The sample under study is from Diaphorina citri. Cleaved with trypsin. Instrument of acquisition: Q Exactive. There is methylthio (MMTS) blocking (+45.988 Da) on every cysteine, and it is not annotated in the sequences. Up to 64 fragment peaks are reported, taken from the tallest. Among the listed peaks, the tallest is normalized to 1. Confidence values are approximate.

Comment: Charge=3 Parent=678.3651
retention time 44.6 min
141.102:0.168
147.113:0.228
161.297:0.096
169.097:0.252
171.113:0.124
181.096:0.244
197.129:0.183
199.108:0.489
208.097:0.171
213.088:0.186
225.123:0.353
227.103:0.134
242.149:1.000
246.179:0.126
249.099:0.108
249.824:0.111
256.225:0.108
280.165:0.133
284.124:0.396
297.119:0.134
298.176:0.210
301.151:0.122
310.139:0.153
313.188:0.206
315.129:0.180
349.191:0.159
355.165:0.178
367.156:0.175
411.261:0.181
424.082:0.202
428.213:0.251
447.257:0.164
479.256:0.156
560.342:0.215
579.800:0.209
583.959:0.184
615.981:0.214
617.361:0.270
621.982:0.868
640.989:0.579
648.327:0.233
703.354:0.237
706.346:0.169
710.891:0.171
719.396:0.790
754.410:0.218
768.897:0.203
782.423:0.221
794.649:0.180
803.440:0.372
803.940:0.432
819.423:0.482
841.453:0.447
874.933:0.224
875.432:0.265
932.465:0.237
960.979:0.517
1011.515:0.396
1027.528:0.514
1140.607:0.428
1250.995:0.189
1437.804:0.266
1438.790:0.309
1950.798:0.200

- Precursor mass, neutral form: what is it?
  2032.073 Da, obtained as 3 × (m/z − 1.00728).

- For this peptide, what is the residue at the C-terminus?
  It is lysine (K).

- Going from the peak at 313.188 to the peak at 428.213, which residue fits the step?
  Taking the difference yields 115.025, in agreement with aspartate (D), residue mass 115.027.

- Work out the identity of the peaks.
  147.113: y1+
225.123: b2-NH3+
242.149: b2+
246.179: y2+
280.165: int(PTV-H2O)
284.124: int(ADP)
298.176: int(PTV)
313.188: b3+
315.129: int(QAD)
411.261: int(PTVI)
428.213: b4+
617.361: y6+
710.891: y13-NH3++
719.396: y13++
754.410: y7+
803.440: y15++
803.940: y15++ M+1
841.453: y8+
1027.528: y9+
1140.607: y10+

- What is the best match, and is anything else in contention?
  IQADPAPTVIWSHSGVQVK
Reliability: firm
Runners-up: none in contention

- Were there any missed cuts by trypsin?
  The peptide contains none.

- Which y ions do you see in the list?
  y1, y2, y6, y7, y8, y9, y10, y13 and y15.

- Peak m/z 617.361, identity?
  The ion y6+ accounts for m/z 617.361: the last 6 residues (SGVQVK), charge 1+.

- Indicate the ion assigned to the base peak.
  That's b2+ at m/z 242.149, in other words the first 2 residues (IQ), charge 1+.